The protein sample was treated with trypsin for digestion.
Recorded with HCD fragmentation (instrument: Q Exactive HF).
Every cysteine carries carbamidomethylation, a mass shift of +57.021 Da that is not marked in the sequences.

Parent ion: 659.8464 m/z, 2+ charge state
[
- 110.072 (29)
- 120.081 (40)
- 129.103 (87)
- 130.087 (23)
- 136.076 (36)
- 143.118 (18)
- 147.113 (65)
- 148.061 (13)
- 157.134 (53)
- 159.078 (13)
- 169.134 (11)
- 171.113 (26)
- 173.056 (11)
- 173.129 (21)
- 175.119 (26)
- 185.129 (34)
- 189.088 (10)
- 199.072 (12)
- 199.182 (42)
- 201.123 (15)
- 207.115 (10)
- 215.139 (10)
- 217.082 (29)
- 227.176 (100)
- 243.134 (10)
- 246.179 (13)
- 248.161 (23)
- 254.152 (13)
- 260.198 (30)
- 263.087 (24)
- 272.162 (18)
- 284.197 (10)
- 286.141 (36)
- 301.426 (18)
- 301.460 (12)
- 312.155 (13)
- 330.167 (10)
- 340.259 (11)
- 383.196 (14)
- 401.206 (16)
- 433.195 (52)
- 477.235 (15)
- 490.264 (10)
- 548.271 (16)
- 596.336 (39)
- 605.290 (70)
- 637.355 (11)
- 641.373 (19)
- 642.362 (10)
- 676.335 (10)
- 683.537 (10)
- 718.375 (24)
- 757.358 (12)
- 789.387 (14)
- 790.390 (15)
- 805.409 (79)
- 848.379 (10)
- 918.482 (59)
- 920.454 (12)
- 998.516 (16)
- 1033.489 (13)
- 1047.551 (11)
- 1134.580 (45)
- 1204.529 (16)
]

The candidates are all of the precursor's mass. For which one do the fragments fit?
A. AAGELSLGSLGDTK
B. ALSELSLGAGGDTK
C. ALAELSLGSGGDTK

B
Counting the matched b and y ions gives 2 for A, 13 for B and 5 for C.

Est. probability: 0.99
Identified fragments:
| m/z | ion |
|---|---|
| 147.11 | y(1) |
| 248.16 | y(2) |
| 477.24 | y(5) |
| 548.27 | y(6) |
| 605.29 | y(7) |
| 718.38 | y(8) |
| 805.41 | y(9) |
| 918.48 | y(10) |
| 1047.55 | y(11) |
| 1134.58 | y(12) |
| 185.13 | b(2) |
| 272.16 | b(3) |
| 401.21 | b(4) |
| 129.10 | y(1)-H2O |
| 130.09 | y(1)-NH3 |
| 254.15 | b(3)-H2O |
| 383.20 | b(4)-H2O |
| 157.13 | a(2) |
| 312.16 | internal-LSE-H2O |
| 330.17 | internal-LSE |